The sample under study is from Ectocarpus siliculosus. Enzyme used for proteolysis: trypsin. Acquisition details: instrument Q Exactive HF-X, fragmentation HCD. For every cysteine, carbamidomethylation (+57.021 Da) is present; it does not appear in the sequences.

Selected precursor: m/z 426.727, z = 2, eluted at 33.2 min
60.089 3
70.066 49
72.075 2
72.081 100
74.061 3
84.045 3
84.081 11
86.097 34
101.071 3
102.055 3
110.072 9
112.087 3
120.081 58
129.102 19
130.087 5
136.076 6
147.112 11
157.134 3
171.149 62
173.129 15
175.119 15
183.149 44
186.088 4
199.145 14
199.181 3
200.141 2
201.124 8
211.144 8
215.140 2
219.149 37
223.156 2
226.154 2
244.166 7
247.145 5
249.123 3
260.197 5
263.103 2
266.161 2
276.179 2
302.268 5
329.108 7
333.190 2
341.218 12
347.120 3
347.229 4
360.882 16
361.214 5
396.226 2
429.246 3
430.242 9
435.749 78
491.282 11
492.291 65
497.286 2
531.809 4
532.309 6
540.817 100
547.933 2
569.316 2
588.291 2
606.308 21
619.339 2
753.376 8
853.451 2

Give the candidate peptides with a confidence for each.
VFDGSSIK, probability 99%

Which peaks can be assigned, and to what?
V immonium 72.08, K-NH3 immonium 84.08, L/I immonium 86.10, F immonium 120.08, y1-H2O 129.10, y1-NH3 130.09, y1 147.11, a2 219.15, b2 247.15, y2 260.20, DGSS internal 347.12, y3 347.23, y5 491.28, y6 606.31, y7 753.38

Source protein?
peptidylprolyl isomerase (Esi_0059_0047, D8LQ53), residues 260 to 267.

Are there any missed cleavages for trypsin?
Missed sites: 0.

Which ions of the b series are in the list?
b2.

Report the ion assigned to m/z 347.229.
The peak at m/z 347.229 is y3: the last 3 residues (SIK), charge 1+.